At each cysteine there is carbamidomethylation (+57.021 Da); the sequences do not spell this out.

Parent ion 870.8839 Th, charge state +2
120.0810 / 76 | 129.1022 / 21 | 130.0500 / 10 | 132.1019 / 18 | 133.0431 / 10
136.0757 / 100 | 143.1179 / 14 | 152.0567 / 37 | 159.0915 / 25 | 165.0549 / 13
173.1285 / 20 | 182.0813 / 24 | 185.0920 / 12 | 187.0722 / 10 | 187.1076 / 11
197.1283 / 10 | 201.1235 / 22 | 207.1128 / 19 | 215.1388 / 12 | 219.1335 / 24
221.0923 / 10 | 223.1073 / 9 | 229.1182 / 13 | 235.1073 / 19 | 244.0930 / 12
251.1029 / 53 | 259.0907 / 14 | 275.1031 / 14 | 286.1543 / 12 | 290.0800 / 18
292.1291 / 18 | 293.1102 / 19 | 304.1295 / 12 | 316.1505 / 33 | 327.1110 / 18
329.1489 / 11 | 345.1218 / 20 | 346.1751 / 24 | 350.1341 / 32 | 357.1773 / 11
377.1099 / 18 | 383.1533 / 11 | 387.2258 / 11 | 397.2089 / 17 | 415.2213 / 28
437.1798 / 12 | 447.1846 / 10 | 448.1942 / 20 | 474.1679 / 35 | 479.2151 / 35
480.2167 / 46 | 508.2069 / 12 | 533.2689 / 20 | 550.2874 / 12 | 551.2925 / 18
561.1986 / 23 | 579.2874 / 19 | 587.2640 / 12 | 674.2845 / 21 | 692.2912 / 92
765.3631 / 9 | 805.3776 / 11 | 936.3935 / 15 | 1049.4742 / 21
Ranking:
1. YADLTEDQLPSCESL (very strong)
Theoretical neutral mass: 1739.7560 Da | Mass error: -1.6 ppm | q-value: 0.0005 | From protein: Phosphoglycerate mutase 1 (Pgam1, Q9DBJ1) | Location: 142-156 | Species: Mus musculus | Measured neutral mass: 1739.753 Da | Order not shown by the fragments: Y1-A2, L4-Q8, P10-S11, C12-E13
Annotation:
120.0810 / 76 [unassigned] | 129.1022 / 21 [unassigned] | 130.0500 / 10 [unassigned] | 132.1019 / 18 [y1] | 133.0431 / 10 [C(cam) immonium]
136.0757 / 100 [Y immonium] | 143.1179 / 14 [unassigned] | 152.0567 / 37 [unassigned] | 159.0915 / 25 [unassigned] | 165.0549 / 13 [unassigned]
173.1285 / 20 [unassigned] | 182.0813 / 24 [unassigned] | 185.0920 / 12 [unassigned] | 187.0722 / 10 [unassigned] | 187.1076 / 11 [unassigned]
197.1283 / 10 [unassigned] | 201.1235 / 22 [y2-H2O] | 207.1128 / 19 [a2] | 215.1388 / 12 [unassigned] | 219.1335 / 24 [y2]
221.0923 / 10 [unassigned] | 223.1073 / 9 [unassigned] | 229.1182 / 13 [unassigned] | 235.1073 / 19 [b2] | 244.0930 / 12 [unassigned]
251.1029 / 53 [unassigned] | 259.0907 / 14 [unassigned] | 275.1031 / 14 [unassigned] | 286.1543 / 12 [unassigned] | 290.0800 / 18 [unassigned]
292.1291 / 18 [unassigned] | 293.1102 / 19 [unassigned] | 304.1295 / 12 [unassigned] | 316.1505 / 33 [unassigned] | 327.1110 / 18 [internal PSC-H2O]
329.1489 / 11 [unassigned] | 345.1218 / 20 [internal PSC] | 346.1751 / 24 [unassigned] | 350.1341 / 32 [b3] | 357.1773 / 11 [internal DQL]
377.1099 / 18 [internal SCE] | 383.1533 / 11 [unassigned] | 387.2258 / 11 [unassigned] | 397.2089 / 17 [unassigned] | 415.2213 / 28 [unassigned]
437.1798 / 12 [unassigned] | 447.1846 / 10 [unassigned] | 448.1942 / 20 [unassigned] | 474.1679 / 35 [internal PSCE] | 479.2151 / 35 [unassigned]
480.2167 / 46 [unassigned] | 508.2069 / 12 [y4] | 533.2689 / 20 [unassigned] | 550.2874 / 12 [unassigned] | 551.2925 / 18 [unassigned]
561.1986 / 23 [internal PSCES] | 579.2874 / 19 [unassigned] | 587.2640 / 12 [unassigned] | 674.2845 / 21 [y6-H2O] | 692.2912 / 92 [y6]
765.3631 / 9 [unassigned] | 805.3776 / 11 [y7] | 936.3935 / 15 [b8] | 1049.4742 / 21 [b9]

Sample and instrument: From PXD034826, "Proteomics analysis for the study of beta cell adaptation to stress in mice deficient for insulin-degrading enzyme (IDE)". The sample under study is from Mus musculus. Experimental condition: strain: NOD; material: pancreatic islets. Digestion protease: trypsin. Measured on timsTOF. The peak lists were processed by MaxQuant, which moves fragments of known charge to their 1+ m/z.